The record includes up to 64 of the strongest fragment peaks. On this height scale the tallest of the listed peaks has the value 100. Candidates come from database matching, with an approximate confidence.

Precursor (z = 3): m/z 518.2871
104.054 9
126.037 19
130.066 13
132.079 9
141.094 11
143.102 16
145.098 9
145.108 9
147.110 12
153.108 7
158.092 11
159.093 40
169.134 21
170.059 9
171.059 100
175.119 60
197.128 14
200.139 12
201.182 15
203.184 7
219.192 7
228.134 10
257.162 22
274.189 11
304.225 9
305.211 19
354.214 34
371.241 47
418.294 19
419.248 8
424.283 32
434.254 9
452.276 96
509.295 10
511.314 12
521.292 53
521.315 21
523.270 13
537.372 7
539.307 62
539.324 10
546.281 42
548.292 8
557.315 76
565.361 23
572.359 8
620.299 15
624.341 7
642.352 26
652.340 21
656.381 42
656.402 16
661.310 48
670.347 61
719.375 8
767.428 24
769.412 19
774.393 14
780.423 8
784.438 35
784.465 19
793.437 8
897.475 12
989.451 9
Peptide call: [iTRAQ8plex]-FSMVQVWPVR (high, 99%)
Modifications: an iTRAQ 8-plex tag on the N-terminus
Monoisotopic mass: 1551.8539 Da
Intensity explained: 57%
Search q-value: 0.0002
Protein: V-type proton ATPase catalytic subunit A (Atp6v1a, P50516)
Position in protein: 203-212
Taxon: Mus musculus
Precursor neutral mass: 1551.839 Da
Fragment assignments:
104.054 9 imm(M)
126.037 19 unassigned
130.066 13 unassigned
132.079 9 unassigned
141.094 11 unassigned
143.102 16 unassigned
145.098 9 unassigned
145.108 9 unassigned
147.110 12 unassigned
153.108 7 unassigned
158.092 11 y1-NH3
159.093 40 imm(W)
169.134 21 unassigned
170.059 9 unassigned
171.059 100 unassigned
175.119 60 y1
197.128 14 int(PV)
200.139 12 int(VQ-CO)
201.182 15 unassigned
203.184 7 unassigned
219.192 7 unassigned
228.134 10 int(VQ)
257.162 22 y2-NH3
274.189 11 y2
304.225 9 unassigned
305.211 19 intact tag
354.214 34 y3-NH3
371.241 47 y3
418.294 19 unassigned
419.248 8 unassigned
424.283 32 a1
434.254 9 unassigned
452.276 96 b1
509.295 10 unassigned
511.314 12 a2
521.292 53 b2-H2O
521.315 21 unassigned
523.270 13 unassigned
537.372 7 unassigned
539.307 62 b2
539.324 10 unassigned
546.281 42 unassigned
548.292 8 unassigned
557.315 76 y4
565.361 23 unassigned
572.359 8 unassigned
620.299 15 unassigned
624.341 7 unassigned
642.352 26 a3
652.340 21 b3-H2O
656.381 42 y5
656.402 16 unassigned
661.310 48 unassigned
670.347 61 b3
719.375 8 unassigned
767.428 24 unassigned
769.412 19 b4
774.393 14 unassigned
780.423 8 unassigned
784.438 35 y6
784.465 19 unassigned
793.437 8 unassigned
897.475 12 b5
989.451 9 unassigned

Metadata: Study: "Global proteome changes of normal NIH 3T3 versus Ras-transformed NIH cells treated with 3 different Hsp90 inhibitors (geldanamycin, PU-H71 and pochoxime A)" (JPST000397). This sample is of Mus musculus origin. The digestion used trypsin. The instrument was TripleTOF 5600.